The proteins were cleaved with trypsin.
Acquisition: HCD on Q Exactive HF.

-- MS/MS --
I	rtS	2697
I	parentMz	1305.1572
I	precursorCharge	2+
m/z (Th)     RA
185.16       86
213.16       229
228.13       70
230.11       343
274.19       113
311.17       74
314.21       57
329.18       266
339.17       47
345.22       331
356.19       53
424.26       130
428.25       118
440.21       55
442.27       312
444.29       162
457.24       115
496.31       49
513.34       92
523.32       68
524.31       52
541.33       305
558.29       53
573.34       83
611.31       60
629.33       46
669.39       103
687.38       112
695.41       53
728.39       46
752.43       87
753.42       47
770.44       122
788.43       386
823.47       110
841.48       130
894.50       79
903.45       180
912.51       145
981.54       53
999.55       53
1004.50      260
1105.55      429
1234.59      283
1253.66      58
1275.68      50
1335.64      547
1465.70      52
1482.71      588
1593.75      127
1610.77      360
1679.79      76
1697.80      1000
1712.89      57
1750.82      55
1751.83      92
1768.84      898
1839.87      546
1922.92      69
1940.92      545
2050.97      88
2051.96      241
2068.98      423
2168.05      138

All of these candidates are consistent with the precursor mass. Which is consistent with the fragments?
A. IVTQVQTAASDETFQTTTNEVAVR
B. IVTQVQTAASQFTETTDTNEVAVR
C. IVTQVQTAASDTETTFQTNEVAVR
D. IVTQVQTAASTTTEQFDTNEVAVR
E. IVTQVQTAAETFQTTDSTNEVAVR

Answer: B (IVTQVQTAASQFTETTDTNEVAVR).

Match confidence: confident, 99%
What each peak is: y15 = 1697.80, y16 = 1768.84, y13 = 1482.71, y12 = 1335.64, y17 = 1839.87, y18 = 1940.92, y10 = 1105.55, y19 = 2068.98, y7 = 788.43, y14 = 1610.77, internal-TQ = 230.11, y3 = 345.22, b4 = 442.27, b5 = 541.33, y11 = 1234.59, internal-VTQ = 329.18, y9 = 1004.50, y19-NH3 = 2051.96, b2 = 213.16, y8 = 903.45, y4 = 444.29, b9 = 912.51, y20 = 2168.05, b4-H2O = 424.26, b8 = 841.48, y14-NH3 = 1593.75, b7 = 770.44, internal-VTQV = 428.25, internal-TQVQ = 457.24, y2 = 274.19, y6 = 687.38, b8-H2O = 823.47, b6 = 669.39, y16-H2O isotope = 1751.83, a5 = 513.34, y19-H2O = 2050.97, b7-H2O = 752.43, a2 = 185.16, y5 = 573.34, b9-H2O = 894.50, y15-H2O = 1679.79, internal-VTQ-H2O = 311.17, internal-QV = 228.13, b18 = 1922.92, b5-H2O = 523.32, b3 = 314.21, y16-H2O = 1750.82, b10 = 999.55, b10-H2O = 981.54, internal-QVQ = 356.19, b5-NH3 = 524.31, b7-NH3 = 753.42